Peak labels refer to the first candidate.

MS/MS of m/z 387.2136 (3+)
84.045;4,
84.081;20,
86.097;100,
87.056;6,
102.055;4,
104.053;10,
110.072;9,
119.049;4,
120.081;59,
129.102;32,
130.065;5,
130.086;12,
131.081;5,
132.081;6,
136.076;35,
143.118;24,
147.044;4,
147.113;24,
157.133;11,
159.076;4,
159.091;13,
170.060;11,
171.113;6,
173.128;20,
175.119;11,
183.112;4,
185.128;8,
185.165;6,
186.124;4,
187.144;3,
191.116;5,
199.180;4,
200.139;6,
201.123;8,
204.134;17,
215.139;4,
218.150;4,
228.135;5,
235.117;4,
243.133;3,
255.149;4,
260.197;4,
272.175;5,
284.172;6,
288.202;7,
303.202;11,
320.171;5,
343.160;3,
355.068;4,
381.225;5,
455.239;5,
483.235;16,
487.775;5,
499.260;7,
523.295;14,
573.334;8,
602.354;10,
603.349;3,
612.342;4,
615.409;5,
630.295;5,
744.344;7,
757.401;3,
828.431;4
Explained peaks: 147.113 is y(1) | 204.134 is y(2) | 303.202 is y(3) | 320.171 is b(2) | 483.235 is b(3) | 744.344 is b(5) | 129.102 is y(1)-H2O | 130.086 is y(1)-NH3 | 186.124 is y(2)-H2O | 455.239 is a(3) | 200.139 is internal NI-CO | 228.135 is internal NI | 84.081 is Imm-K-NH3 | 86.097 is Imm-L/I | 87.056 is Imm-N | 120.081 is Imm-F | 136.076 is Imm-Y
Possible peptides:
1. RYYFNIVGK - 99%
Modified residues: none | Molecular formula: C56H82N14O13 | Calculated monoisotopic mass: 1158.6186 Da | Share of listed intensity explained: 54% | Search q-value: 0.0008 | Order not fixed by the main ion series: R1-Y2, F4-N5

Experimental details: The protein sample was treated with trypsin for digestion.